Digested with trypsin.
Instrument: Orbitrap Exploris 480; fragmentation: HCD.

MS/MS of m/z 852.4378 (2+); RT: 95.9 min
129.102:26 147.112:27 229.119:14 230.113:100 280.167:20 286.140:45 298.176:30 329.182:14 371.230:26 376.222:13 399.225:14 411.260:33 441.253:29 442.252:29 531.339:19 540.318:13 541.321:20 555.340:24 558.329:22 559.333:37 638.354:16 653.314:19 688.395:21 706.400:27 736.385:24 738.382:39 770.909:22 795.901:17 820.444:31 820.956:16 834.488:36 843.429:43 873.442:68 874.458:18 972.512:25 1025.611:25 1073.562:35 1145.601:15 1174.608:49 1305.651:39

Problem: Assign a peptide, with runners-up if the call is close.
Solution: LDGLMTTVHSTTATQK (prob. 0.99)

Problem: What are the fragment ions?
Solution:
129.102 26 y1-H2O
147.112 27 y1
229.119 14 b2
230.113 100 ?
280.167 20 ?
286.140 45 b3
298.176 30 ?
329.182 14 ?
371.230 26 a4
376.222 13 y3
399.225 14 b4
411.260 33 ?
441.253 29 ?
442.252 29 ?
531.339 19 ?
540.318 13 ?
541.321 20 ?
555.340 24 ?
558.329 22 ?
559.333 37 ?
638.354 16 ?
653.314 19 ?
688.395 21 ?
706.400 27 ?
736.385 24 y7
738.382 39 y14++
770.909 22 ?
795.901 17 y15++
820.444 31 ?
820.956 16 ?
834.488 36 ?
843.429 43 parent-H2O++
873.442 68 y8
874.458 18 ?
972.512 25 y9
1025.611 25 ?
1073.562 35 y10
1145.601 15 ?
1174.608 49 y11
1305.651 39 y12

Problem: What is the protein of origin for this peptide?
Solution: Glyceraldehyde-3-phosphate dehydrogenase (BT_4263, Q89ZV8, Bacteroides thetaiotaomicron), residues 171 to 186 (other genes whose proteins hold it: 2).

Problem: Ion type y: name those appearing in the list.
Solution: y1, y3, y7, y8, y9, y10, y11, y12, y14 and y15.